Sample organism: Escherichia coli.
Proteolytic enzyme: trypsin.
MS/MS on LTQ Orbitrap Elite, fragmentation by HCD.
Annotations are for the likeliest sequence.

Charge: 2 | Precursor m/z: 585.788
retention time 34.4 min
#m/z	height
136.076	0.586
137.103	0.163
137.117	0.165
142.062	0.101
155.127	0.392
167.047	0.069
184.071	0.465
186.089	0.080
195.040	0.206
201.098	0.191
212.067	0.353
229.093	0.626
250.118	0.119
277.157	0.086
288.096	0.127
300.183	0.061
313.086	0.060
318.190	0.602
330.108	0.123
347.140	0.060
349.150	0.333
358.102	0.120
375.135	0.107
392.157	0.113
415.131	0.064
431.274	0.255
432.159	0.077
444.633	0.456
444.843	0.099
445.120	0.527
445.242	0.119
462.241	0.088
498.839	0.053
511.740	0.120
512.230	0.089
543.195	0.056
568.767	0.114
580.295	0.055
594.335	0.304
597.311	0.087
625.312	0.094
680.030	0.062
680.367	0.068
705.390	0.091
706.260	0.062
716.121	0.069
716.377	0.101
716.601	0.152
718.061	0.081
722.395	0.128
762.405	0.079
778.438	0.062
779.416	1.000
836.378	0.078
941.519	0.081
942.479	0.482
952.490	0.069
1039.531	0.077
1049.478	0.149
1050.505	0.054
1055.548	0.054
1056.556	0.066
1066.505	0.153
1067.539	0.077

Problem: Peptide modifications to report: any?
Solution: Yes. The peptide carries the following: a heavy SILAC label on K9.

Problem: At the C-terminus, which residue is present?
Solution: Lysine [K].

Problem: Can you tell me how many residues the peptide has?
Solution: Its length is 9 residues.

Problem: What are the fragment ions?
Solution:
- y1 +K[+8.0142], 155.127
- y2 +Y, 318.190
- y3 +L, 431.274
- y4 +Y, 594.335
- y5 +Q, 722.395
- y6 +G, 779.416
- y7 +Y, 942.479
- b2 +NN, 229.093
- b3 +Y, 392.157
- y1-H2O, 137.117
- b2-NH3, 212.067
- a2, 201.098
- GQ internal, 186.089
- YGQ internal, 349.150
- Y immonium, 136.076

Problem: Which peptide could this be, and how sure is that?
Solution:
1. NNYGQYLYK[+8.0142] [99%]

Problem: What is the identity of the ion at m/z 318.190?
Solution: Assignment for m/z 318.190: y2, i.e. the last 2 residues (YK), charge 1+.

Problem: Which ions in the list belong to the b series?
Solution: b2 and b3.

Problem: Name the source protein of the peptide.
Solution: Glucose-1-phosphate thymidylyltransferase 1 (rfbA, P37744), residues 279 to 287.

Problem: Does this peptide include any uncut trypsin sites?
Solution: No site was missed.